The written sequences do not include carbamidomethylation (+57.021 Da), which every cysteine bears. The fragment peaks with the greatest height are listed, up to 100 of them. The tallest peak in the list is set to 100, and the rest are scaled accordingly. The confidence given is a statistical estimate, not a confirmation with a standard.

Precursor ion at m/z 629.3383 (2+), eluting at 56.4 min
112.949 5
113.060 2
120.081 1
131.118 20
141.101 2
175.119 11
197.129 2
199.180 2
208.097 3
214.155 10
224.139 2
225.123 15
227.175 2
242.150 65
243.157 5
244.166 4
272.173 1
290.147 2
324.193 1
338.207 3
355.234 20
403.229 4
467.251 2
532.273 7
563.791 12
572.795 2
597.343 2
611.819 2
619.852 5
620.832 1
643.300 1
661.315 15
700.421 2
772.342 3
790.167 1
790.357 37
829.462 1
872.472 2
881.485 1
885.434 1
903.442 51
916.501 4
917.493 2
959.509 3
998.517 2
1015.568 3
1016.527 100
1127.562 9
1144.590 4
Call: IQLLEEELDR [almost certain, 99%]
Modifications: none; Molecular formula: C54H92N14O20; Monoisotopic mass: 1256.6612 Da; Error: +0.6 ppm; Share of listed intensity explained: 83%; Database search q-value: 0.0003; Protein: Tropomyosin alpha-4 chain (Tpm4, Q6IRU2); Species: Mus musculus; Neutral mass: 1256.662 Da; Order not shown by the fragments: none
Interpreted peaks:
  175.119 y1
  290.147 y2
  403.229 y3
  532.273 y4
  661.315 y5
  790.357 y6
  903.442 y7
  1016.527 y8
  1144.590 y9
  572.795 y9++
  242.150 b2
  355.234 b3
  643.300 y5-H2O
  772.342 y6-H2O
  885.434 y7-H2O
  998.517 y8-H2O
  1127.562 y9-NH3
  563.791 y9-H2O++
  224.139 b2-H2O
  225.123 b2-NH3
  338.207 b3-NH3
  214.155 a2
  199.180 internal LL-CO
  227.175 internal LL

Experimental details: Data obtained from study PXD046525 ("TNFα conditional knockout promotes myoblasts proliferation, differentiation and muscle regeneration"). Organism(s): Mus musculus. Experimental condition: material: primary myoblasts; genotype: floxed control (Tnf flox); time: 2 days differentiation; extract: cytoplasmic protein fraction. Digestion protease: trypsin. Spectra were acquired by HCD fragmentation; the instrument was Orbitrap Exploris 480.